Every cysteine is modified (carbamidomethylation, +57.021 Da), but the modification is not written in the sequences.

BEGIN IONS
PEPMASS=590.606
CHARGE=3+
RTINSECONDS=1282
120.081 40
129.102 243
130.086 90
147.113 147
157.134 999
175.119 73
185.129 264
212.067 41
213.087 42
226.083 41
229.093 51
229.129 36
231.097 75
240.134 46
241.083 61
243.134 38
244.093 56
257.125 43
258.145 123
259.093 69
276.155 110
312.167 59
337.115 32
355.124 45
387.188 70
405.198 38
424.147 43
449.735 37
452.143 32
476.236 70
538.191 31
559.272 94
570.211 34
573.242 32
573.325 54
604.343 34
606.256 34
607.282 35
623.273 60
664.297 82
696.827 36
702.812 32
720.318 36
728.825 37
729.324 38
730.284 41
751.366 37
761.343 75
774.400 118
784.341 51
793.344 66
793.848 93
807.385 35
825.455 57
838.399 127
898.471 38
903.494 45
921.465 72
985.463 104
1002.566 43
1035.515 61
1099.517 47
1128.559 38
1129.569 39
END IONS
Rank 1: AIEENNNFSKM[Oxidation]AEEK [likely, 65%]; else ALEENNNFSKM[Oxidation]AEEK [unlikely, 35%]
These differ only by I and L, which have the same mass.
Precursor neutral mass: 1768.796 Da
Matched peaks (first sequence): {"y1 +K": 147.113, "y2 +E": 276.155, "y3 +E": 405.198, "y4 +A": 476.236, "y5 +M[Oxidation]": 623.273, "y6 +K": 751.366, "y7 +S": 838.399, "y8 +F": 985.463, "y9 +N": 1099.517, "y10 2+ +N": 607.282, "y11 2+ +N": 664.297, "y12 2+ +E": 728.825, "y13 2+ +E": 793.344, "b2 +AI": 185.129, "y1-H2O": 129.102, "y1-NH3": 130.086, "y2-H2O": 258.145, "y3-H2O": 387.188, "y5-CH4SO": 559.272, "y7-CH4SO": 774.400, "y8-CH4SO": 921.465, "y9-CH4SO": 1035.515, "y12-CH4SO 2+": 696.827, "y13-CH4SO 2+": 761.343, "y13-H2O 2+": 784.341, "a2": 157.134, "EN-H2O internal": 226.083, "NN internal": 229.093, "EE-CO internal": 231.097, "EE-H2O internal": 241.083, "IE internal": 243.134, "EN internal": 244.093, "EE internal": 259.093, "imm F": 120.081, "y12 2+ isotope": 729.324, "y13 2+ isotope": 793.848}

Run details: Sampled organism(s): Homo sapiens. Experimental condition: clinical group: histologically normal; time: fetal; material: ovary; extract: basic reversed-phase peptide fractionation; method: basic reversed-phase fractionation, LTQ Orbitrap Elite; fraction: 19. Peptides were produced with trypsin as the protease. Precursors were fragmented using HCD.